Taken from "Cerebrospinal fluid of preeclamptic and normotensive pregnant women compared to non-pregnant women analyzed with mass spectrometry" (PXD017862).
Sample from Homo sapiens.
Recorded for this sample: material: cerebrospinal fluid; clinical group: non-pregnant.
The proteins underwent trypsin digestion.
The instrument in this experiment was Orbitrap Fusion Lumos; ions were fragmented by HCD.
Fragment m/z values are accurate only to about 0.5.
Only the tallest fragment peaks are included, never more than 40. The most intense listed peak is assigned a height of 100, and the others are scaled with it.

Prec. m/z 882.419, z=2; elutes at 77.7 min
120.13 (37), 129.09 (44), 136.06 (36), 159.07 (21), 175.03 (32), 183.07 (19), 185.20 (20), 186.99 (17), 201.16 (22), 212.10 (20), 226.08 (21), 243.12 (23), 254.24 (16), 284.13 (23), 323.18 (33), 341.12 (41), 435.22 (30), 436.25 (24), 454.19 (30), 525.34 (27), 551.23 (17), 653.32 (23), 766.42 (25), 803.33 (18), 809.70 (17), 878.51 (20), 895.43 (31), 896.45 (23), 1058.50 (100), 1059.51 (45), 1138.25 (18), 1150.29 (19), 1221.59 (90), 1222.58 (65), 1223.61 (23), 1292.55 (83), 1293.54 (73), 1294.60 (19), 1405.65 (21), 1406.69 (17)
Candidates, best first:
#1 EAGTLAYYEICDFLR: 99%
Modifications: none
Molecular formula: C80H118N18O25S
Theoretical neutral mass: 1762.8236 Da
Matched intensity: 66%
Protein match: Chitinase-3-like protein 1 (CHI3L1, P36222)
Ions assigned: {"120.13": "F immonium", "136.06": "Y immonium", "175.03": "y1", "183.07": "b2-H2O", "201.16": "b2", "341.12": "b4-H2O", "435.22": "y3", "454.19": "b5-H2O", "525.34": "b6-H2O", "653.32": "y5", "766.42": "y6", "895.43": "y7", "1058.50": "y8", "1059.51": "y8 iso1", "1221.59": "y9", "1222.58": "y9 iso1", "1292.55": "y10", "1293.54": "y10 iso1", "1405.65": "y11", "1406.69": "y11 iso1"}